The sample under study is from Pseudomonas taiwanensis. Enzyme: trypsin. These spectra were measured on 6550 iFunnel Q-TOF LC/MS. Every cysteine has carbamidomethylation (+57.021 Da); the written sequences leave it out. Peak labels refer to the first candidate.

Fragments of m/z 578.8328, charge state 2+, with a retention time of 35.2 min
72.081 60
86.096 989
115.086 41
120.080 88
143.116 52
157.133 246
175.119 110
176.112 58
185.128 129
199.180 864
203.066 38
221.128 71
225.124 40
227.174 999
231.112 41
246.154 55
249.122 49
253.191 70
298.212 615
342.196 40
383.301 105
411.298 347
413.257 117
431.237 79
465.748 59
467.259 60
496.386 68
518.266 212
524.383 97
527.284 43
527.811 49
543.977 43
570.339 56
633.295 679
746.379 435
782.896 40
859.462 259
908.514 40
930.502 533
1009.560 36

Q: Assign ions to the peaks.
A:
  175.119 y1
  246.154 y2
  431.237 y4
  518.266 y5
  633.295 y6
  746.379 y7
  859.462 y8
  930.502 y9
  465.748 y9++
  227.174 b2
  298.212 b3
  411.298 b4
  524.383 b5
  199.180 a2
  383.301 a4
  496.386 a5
  157.133 int LA-CO
  185.128 int LA
  203.066 int DS
  86.096 immonium L/I

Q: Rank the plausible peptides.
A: LLALLDSGQAR, probability 0.99

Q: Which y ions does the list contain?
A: y1, y2, y4, y5, y6, y7, y8 and y9.

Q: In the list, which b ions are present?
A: b2, b3, b4 and b5.

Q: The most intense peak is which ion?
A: Ion: b2. m/z: 227.174. Corresponds to the first 2 residues (LL), charge 1+.

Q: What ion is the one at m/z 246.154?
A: That's y2 at m/z 246.154, in other words the last 2 residues (AR), charge 1+.